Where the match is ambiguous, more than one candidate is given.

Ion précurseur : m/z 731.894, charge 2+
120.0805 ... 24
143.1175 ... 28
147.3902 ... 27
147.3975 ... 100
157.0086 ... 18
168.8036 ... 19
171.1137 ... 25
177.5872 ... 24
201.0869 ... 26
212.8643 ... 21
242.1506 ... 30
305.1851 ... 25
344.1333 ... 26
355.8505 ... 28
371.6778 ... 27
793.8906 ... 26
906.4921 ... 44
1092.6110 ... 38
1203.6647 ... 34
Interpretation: GLAESVIM[+15.9949]ELVGTK
Estimated confidence: fairly confident, 90%
PTMs: oxidation on M8; Calculated monoisotopic mass: 1461.7749 Da; Share of listed intensity explained: 32%; Backbone bonds with an ion: 5 of 13; Protein's organism: Trichoplusia ni; Precursor neutral mass: 1461.773 Da; Order not shown by the fragments: G1-L2, S5-V6, I7-V11, G12-K14
Assignments: 305.1851 is y3 | 906.4921 is y8 | 1092.6110 is y10 | 171.1137 is b2 | 242.1506 is b3 | 143.1175 is a2

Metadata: Organisms in this study: Spodoptera frugiperda and Trichoplusia ni. Conditions of this sample: strain: High Five; material: cells; extract: tryptic peptides, high pH reversed-phase prefractionated; method: MaxQuant Andromeda peak list, HCD FTMS. The enzyme used for digestion was trypsin. Fragment m/z values are singly charged equivalents where a charge could be assigned, and as recorded otherwise.